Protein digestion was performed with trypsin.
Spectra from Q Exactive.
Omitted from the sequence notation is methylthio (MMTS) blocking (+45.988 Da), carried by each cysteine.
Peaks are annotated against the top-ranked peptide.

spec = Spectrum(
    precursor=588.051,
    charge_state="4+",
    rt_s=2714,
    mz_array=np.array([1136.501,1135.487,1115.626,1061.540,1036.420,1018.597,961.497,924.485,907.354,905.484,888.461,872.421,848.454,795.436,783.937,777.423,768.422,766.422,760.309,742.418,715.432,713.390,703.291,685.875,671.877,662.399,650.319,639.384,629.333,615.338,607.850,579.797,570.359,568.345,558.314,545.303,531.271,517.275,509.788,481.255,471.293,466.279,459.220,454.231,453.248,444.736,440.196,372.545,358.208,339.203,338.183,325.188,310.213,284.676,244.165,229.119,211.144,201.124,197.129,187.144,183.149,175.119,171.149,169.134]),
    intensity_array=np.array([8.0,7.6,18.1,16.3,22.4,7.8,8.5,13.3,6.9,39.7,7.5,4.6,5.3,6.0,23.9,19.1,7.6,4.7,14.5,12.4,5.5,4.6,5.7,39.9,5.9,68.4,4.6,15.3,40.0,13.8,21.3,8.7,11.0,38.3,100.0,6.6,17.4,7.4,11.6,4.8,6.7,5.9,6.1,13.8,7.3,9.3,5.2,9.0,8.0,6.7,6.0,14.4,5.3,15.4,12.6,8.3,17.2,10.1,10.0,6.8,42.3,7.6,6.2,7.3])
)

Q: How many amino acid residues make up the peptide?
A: It contains 21 residues.

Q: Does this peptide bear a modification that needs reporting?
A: No.

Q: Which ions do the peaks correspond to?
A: 175.119 -> y1+ +R; 338.183 -> y2+ +Y; 466.279 -> y3+ +K; 662.399 -> y5+ +PV; 777.423 -> y6+ +D; 905.484 -> y7+ +Q; 453.248 -> y7++; 509.788 -> y8++ +I; 1115.626 -> y9+ +P; 558.314 -> y9++; 372.545 -> y9+++; 607.850 -> y10++ +V; 795.436 -> y13++ +FEV; 459.220 -> b5+; 703.291 -> b7+ +ED; 760.309 -> b8+ +G; 1036.420 -> b10+ +FE; 1135.487 -> b11+ +V; 888.461 -> y7-NH3+; 444.736 -> y7-NH3++; 713.390 -> y12-NH3++; 169.134 -> int. VP-CO; 183.149 -> int. PI-CO; 197.129 -> int. VP; 201.124 -> int. EV-CO; 211.144 -> int. PI; 229.119 -> int. EV; 310.213 -> int. VPI; 339.203 -> int. PIQ; 454.231 -> int. PIQD

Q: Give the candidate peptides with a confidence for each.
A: GSKADEDGFEVVPIQDPVKYR, 0.99